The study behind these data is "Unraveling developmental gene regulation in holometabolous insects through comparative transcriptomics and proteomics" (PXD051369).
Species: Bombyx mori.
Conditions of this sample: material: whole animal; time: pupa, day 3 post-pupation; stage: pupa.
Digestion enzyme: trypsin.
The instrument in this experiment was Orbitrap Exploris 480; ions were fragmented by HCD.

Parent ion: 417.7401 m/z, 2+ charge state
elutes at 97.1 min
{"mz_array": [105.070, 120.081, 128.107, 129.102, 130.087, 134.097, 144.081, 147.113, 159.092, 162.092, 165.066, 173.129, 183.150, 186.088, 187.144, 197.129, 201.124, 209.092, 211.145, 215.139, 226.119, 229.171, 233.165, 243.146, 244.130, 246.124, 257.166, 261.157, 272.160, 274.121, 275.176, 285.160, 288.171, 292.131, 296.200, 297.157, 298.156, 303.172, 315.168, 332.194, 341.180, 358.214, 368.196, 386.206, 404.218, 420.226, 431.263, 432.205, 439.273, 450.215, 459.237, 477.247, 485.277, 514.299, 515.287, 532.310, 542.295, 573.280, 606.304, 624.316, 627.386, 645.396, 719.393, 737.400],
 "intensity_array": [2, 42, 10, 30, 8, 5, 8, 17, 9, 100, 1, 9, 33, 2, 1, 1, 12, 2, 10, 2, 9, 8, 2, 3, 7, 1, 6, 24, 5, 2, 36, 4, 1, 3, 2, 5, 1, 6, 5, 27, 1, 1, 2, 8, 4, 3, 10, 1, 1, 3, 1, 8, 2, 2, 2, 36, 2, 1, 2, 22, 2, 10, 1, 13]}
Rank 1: (ac)-FLTVANK
Confidence in the match: good
Close rivals: none
PTMs: acetylation on the N-terminus
Chemical formula: C39H63N9O11
Matched intensity: 69%
Source protein: Chymotrypsin inhibitor CI-8A (Q967V9)
Residues: 109-115
Measured neutral mass: 833.466 Da
Residues whose order the peaks leave open: none
Explained peaks: 120.08 is immonium F; 129.10 is y1-H2O; 130.09 is y1-NH3; 147.11 is y1; 162.09 is a1; 173.13 is TV-CO internal; 186.09 is AN internal; 187.14 is LT-CO internal; 197.13 is LT-H2O internal; 201.12 is TV internal; 215.14 is LT internal; 243.15 is y2-H2O; 244.13 is y2-NH3; 261.16 is y2; 272.16 is TVA internal; 275.18 is a2; 285.16 is b2-H2O; 303.17 is b2; 315.17 is y3-NH3; 332.19 is y3; 386.21 is b3-H2O; 404.22 is b3; 431.26 is y4; 485.28 is b4-H2O; 514.30 is y5-H2O; 515.29 is y5-NH3; 532.31 is y5; 627.39 is y6-H2O; 645.40 is y6